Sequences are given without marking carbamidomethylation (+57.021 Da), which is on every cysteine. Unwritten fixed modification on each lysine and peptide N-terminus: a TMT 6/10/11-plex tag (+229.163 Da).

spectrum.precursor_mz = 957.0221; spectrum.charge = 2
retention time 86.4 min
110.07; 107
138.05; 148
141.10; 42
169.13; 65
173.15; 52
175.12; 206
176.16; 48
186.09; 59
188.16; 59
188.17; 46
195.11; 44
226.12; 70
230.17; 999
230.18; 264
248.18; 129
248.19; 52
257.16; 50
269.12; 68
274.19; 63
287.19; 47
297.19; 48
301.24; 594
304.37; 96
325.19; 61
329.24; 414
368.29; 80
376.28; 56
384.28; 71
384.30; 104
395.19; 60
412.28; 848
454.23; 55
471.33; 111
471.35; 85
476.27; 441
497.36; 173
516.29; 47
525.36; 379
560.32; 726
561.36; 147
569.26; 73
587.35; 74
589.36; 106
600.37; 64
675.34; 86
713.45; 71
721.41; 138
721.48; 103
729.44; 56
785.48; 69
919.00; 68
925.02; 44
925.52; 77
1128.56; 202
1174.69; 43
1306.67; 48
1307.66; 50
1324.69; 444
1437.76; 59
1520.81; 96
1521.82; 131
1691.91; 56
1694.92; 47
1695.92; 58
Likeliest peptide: VM(+15.99)IPVPAGVEDGQTVR
Match probability: 99%
Other contenders: none close
Modifications: oxidation on M2
Formula: C80[13C]4H142N21[15N]O26S
Precursor mass error: +0.3 ppm
Bonds covered: 8 of 15
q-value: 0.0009
Protein match: DnaJ homolog subfamily A member 3, mitochondrial (DNAJA3, Q96EY1)
Location: 304-319
Protein's organism: Homo sapiens
Observed mass: 1912.030 Da
Residues whose order the peaks leave open: P4-V5, P6-E10, G12-T14
Peaks accounted for: 175.12 (y1), 274.19 (y2), 560.32 (y5), 675.34 (y6), 1128.56 (y11), 1324.69 (y13), 1437.76 (y14), 329.24 (b1), 476.27 (b2), 589.36 (b3), 785.48 (b5), 257.16 (y2-NH3), 1306.67 (y13-H2O), 1307.66 (y13-NH3), 412.28 (b2-CH4SO), 525.36 (b3-CH4SO), 721.48 (b5-CH4SO), 1520.81 (b13-H2O), 301.24 (a1), 561.36 (a3), 925.02 (p-CH4SO^2+), 186.09 (internal GQ), 226.12 (internal PAG), 325.19 (internal VPAG), 454.23 (internal PAGVE), 569.26 (internal PAGVED), 230.17 (whole tag), 925.52 (p-CH4SO^2+ 13C), 1521.82 (b13-H2O 13C)

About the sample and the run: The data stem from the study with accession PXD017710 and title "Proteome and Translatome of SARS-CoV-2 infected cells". Sample species: Homo sapiens. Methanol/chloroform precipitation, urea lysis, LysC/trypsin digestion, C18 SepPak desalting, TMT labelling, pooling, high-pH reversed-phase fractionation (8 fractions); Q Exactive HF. Experimental condition: run type: fraction series; material: cells; fraction: 5. Enzyme used for proteolysis: trypsin. Acquisition: HCD on Q Exactive HF.